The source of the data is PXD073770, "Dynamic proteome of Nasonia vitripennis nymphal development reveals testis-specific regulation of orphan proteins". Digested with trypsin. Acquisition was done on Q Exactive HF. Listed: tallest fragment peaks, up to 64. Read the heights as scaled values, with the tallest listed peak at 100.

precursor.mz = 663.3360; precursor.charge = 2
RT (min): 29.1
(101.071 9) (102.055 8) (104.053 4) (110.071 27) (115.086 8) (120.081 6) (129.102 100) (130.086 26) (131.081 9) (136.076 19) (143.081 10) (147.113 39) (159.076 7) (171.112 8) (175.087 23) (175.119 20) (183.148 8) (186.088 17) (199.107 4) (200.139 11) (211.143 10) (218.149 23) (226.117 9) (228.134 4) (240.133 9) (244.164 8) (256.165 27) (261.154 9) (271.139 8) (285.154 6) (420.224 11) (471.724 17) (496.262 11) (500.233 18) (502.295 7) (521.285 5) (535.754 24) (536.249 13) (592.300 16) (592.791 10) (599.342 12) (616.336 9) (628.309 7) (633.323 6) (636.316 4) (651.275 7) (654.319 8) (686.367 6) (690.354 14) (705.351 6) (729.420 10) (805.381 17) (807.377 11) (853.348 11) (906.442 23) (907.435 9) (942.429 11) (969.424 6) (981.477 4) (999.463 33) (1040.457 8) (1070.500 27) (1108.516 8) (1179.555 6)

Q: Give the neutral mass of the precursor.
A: 1324.657 Da. Working: subtract the proton mass 1.00728 from the m/z, then multiply by 2.

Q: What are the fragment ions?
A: 147.113 is y1 | 218.149 is y2 | 420.224 is y3 | 690.354 is y6 | 805.381 is y7 | 942.429 is y8 | 471.724 is y8²⁺ | 999.463 is y9 | 500.233 is y9²⁺ | 1070.500 is y10 | 535.754 is y10²⁺ | 592.300 is y11²⁺ | 143.081 is b2 | 256.165 is b3 | 521.285 is b6 | 636.316 is b7 | 807.377 is b9 | 906.442 is b10 | 1108.516 is b11 | 1179.555 is b12 | 129.102 is y1-H2O | 130.086 is y1-NH3 | 200.139 is y2-H2O | 115.086 is a2 | 654.319 is prec-H2O²⁺ | 271.139 is internal-GNV | 110.071 is immonium H

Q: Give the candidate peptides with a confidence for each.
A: AAIAGHDGNVW(ox)AK
Conf.: 0.90

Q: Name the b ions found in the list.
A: b2, b3, b6, b7, b9, b10, b11 and b12.

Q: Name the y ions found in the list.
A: y1, y2, y3, y6, y7, y8, y9, y10 and y11.

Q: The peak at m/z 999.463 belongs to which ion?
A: m/z 999.463, ion y9, the last 9 residues (GHDGNVWAK), charge 1+.

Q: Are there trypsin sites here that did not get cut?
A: It has none.